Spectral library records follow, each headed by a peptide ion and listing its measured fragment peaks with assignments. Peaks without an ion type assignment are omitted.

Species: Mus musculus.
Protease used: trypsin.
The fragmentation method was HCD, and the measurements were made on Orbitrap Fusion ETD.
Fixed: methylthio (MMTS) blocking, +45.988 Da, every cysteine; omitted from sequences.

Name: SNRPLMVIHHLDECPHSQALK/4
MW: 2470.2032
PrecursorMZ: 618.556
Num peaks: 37
129.102 94 y1-H2O
130.086 54 y1-NH3
147.113 61 y1
260.198 14 y2
287.135 20 internal SQA
358.183 15 b3
366.178 12 internal HLD
390.721 18 y7++
447.258 15 b8-H2O++
475.222 18 y12+++
475.554 20 y12+++ M+1
514.936 14 b13+++
521.246 24 internal PHSQA
524.789 14 b9++
546.327 42 y5
593.321 26 b10++
642.632 15 b16+++
671.650 20 b17+++
683.385 18 y6
699.362 44 b6
705.358 19 y18+++
707.375 42 b12++
712.329 26 y12++
712.830 27 y12++ M+1
714.338 29 b18+++
714.668 55 b18+++ M+1
738.015 33 b19+++
770.441 21 a7
771.901 39 b13++
780.435 26 y7
780.855 12 y13++
798.430 74 b7
883.520 34 a8
894.928 13 b15++
911.515 100 b8
1048.577 73 b9
1173.504 16 y10
How sure: confident, 99%

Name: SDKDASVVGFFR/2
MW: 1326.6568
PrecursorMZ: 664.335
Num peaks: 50
120.080 14 Imm-F
129.114 2 Imm-R
158.092 2 y1-NH3
159.076 2 internal AS
175.070 3 a2
175.118 12 y1
187.070 2 internal DA
187.107 2 internal SV
203.065 4 b2
240.133 3 internal ASV-H2O
244.129 10 internal DK
258.145 3 internal ASV
274.104 2 internal DAS
305.160 6 y2-NH3
313.151 7 b3-H2O
315.166 3 internal KDA
322.187 5 y2
331.161 7 b3
359.158 3 internal DKD
402.199 2 internal KDAS
428.178 12 b4-H2O
446.189 25 b4
452.233 2 y3-NH3
469.257 4 y3
499.219 4 b5-H2O
509.254 3 y4-NH3
517.226 14 b5
526.277 35 y4
554.298 3 y10-H2O++
563.306 19 y10++
586.248 3 b6-H2O
604.259 5 b6
608.321 4 y5-NH3
620.819 3 y11++
621.325 3 y11++ M+1
625.346 44 y5
655.335 6 parent-H2O++
655.832 7 parent-H2O++ M+1
685.315 4 b7-H2O
703.328 5 b7
724.415 31 y6
794.418 3 y7-NH3
802.391 3 b8
811.447 73 y7
864.475 3 y8-H2O
865.458 3 y8-NH3
882.484 77 y8
979.497 4 y9-H2O
997.512 100 y9
1125.602 7 y10
How sure: confident, 99%

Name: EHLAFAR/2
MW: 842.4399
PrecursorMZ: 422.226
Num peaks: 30
120.081 15 Imm-F
157.109 1 y1-H2O
157.134 2 internal LA-CO
158.093 9 y1-NH3
175.119 34 y1
185.129 5 internal LA
191.119 6 internal AF-CO
219.113 9 internal AF
223.156 9 internal HL-CO
229.130 15 y2-NH3
239.115 7 a2
246.157 8 y2
249.099 68 b2-H2O
251.151 7 internal HL
267.110 37 b2
290.151 3 internal AFA
322.188 2 internal HLA
332.199 5 internal LAF
357.707 10 y6++
362.183 11 b3-H2O
376.199 11 y3-NH3
380.194 9 b3
393.226 17 y3
403.235 1 internal LAFA
433.221 3 b4-H2O
447.237 5 y4-NH3
464.263 76 y4
560.323 5 y5-NH3
577.347 100 y5
714.404 2 y6
How sure: confident, 99%

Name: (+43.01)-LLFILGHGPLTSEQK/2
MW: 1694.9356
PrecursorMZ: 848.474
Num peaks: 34
120.080 47 Imm-F
129.102 44 a1
130.086 14 y1-NH3
147.112 16 y1
157.097 33 b1
199.180 15 internal IL-CO
227.175 8 internal IL
233.163 14 internal LF-CO
258.145 27 y2-NH3
261.160 18 internal LF
270.181 100 b2
275.172 11 y2
374.244 17 internal LFI
417.251 89 b3
491.252 11 y4
498.758 11 y9++
530.332 37 b4
592.291 17 y5
640.356 10 y12++
640.855 12 y12++ M+1
713.888 13 y13++
714.392 14 y13++ M+1
802.429 25 y7
859.455 83 y8
973.574 11 b9-H2O
996.513 41 y9
1036.522 11 y10-NH3
1053.533 84 y10
1166.615 71 y11
1261.701 10 y12-H2O
1279.684 17 y12
1280.692 20 y12 M+1
1426.772 11 y13
1549.812 10 b14
How sure: probable, 85%